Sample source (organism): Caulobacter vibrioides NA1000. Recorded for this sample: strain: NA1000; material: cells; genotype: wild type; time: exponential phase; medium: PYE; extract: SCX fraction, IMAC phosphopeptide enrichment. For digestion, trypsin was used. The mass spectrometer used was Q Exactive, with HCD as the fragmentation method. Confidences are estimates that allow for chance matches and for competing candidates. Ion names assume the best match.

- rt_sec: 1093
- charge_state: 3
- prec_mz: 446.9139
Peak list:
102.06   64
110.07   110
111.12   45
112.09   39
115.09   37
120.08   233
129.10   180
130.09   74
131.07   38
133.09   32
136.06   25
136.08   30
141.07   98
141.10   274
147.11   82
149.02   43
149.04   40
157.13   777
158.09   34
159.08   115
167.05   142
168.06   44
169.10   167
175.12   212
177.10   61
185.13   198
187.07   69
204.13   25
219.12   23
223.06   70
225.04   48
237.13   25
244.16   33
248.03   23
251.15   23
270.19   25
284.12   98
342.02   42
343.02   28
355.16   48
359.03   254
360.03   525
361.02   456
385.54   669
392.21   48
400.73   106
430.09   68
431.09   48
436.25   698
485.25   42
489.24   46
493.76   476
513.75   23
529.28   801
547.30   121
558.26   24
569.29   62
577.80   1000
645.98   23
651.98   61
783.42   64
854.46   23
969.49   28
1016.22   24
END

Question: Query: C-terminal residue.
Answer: R (arginine).

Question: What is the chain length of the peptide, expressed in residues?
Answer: 13 residues long.

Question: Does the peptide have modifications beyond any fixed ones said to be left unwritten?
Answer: Negative.

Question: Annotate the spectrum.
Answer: 175.12 y1 +R, 547.30 y5, 400.73 y7^2+ +PR, 436.25 y8^2+ +A, 493.76 y9^2+ +D, 529.28 y10^2+ +A, 577.80 y11^2+ +P, 385.54 y11^3+, 185.13 b2 +AL, 158.09 y1-NH3, 783.42 y7-NH3, 392.21 y7-NH3^2+, 854.46 y8-NH3, 969.49 y9-NH3, 485.25 y9-NH3^2+, 569.29 y11-NH3^2+, 157.13 a2, 141.10 int PA-CO, 159.08 int AD-CO, 169.10 int PA, 187.07 int AD, 284.12 int PAD, 355.16 int PADA, 112.09 R-NH3 immonium, 120.08 F immonium

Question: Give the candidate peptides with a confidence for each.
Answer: ALPADAPRPGAFR (confident, 99%)